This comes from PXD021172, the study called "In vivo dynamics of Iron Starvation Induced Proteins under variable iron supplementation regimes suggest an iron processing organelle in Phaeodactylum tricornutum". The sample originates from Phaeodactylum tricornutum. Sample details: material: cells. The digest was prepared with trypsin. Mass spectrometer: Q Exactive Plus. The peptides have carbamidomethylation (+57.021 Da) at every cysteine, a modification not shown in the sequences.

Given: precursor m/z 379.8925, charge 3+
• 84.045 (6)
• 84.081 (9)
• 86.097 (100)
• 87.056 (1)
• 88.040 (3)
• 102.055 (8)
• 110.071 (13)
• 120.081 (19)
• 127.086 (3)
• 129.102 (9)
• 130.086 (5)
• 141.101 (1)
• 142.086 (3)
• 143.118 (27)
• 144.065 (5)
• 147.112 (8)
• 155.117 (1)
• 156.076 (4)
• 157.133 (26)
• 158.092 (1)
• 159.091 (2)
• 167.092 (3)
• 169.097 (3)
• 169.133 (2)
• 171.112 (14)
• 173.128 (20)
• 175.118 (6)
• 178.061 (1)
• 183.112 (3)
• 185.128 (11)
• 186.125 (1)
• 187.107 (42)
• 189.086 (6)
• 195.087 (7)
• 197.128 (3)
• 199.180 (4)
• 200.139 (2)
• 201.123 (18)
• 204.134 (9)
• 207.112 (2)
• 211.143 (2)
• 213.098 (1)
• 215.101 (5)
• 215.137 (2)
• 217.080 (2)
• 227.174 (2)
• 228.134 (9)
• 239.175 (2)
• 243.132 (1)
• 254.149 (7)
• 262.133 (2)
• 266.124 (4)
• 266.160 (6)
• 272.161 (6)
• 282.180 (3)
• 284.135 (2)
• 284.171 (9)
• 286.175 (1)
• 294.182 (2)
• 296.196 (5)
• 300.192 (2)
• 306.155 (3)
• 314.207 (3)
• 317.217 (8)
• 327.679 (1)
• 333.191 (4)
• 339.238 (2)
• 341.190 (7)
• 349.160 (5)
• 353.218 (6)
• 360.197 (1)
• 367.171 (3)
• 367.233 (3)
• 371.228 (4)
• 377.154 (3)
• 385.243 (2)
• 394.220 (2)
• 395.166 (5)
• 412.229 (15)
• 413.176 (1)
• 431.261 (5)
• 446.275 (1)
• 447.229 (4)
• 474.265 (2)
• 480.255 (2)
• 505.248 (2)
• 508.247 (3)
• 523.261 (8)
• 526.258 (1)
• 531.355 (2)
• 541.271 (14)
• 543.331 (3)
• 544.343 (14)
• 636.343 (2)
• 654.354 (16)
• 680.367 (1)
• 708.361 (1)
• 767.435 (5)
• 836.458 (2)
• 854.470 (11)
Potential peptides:
#1 VALSLLEAGHK - 99%
Modified residues: none
Elemental formula: C51H88N14O15
Monoisotopic mass: 1136.6554 Da
Mass error: +0.3 ppm
Explained intensity: 66%
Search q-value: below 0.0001
From protein: NAD(P)-binding domain-containing protein (PTTT1_LOCUS31397, A0A8J9SAC1)
Residues the ladder does not order: V1-A2
Marked peaks:
- L/I immonium, 86.097
- a2, 143.118
- internal AL-CO, 157.133
- internal LS-CO, 173.128
- internal LS, 201.123
- y6, 654.354
- y4, 412.229
- y5, 541.271
- b2, 171.112
- H immonium, 110.071
- y8, 854.470
- internal AL, 185.128
- y1-H2O, 129.102
- K-NH3 immonium, 84.081
- y2, 284.171
- y1, 147.112
- y5-H2O, 523.261
- E immonium, 102.055
- internal GH, 195.087
- y3, 341.190
- internal ALS-H2O, 254.149
- internal ALS, 272.161
- b4-H2O, 353.218
- E-H2O immonium, 84.045
- y2-H2O, 266.160
- y7, 767.435
- internal EAGH, 395.166
- internal LSL-H2O, 296.196
- y1-NH3, 130.086
- internal AGH, 266.124
- internal LL-CO, 199.180
- b4, 371.228
- internal GH-CO, 167.092
- internal LS-H2O, 183.112
- internal LSL, 314.207
- y5-H2O++, 262.133
- y6-H2O, 636.343
- internal LE-CO, 215.137
- internal ALSL, 385.243
- internal LL, 227.174
- y8-H2O, 836.458
- y4-H2O, 394.220
- internal LE, 243.132
- y6++, 327.679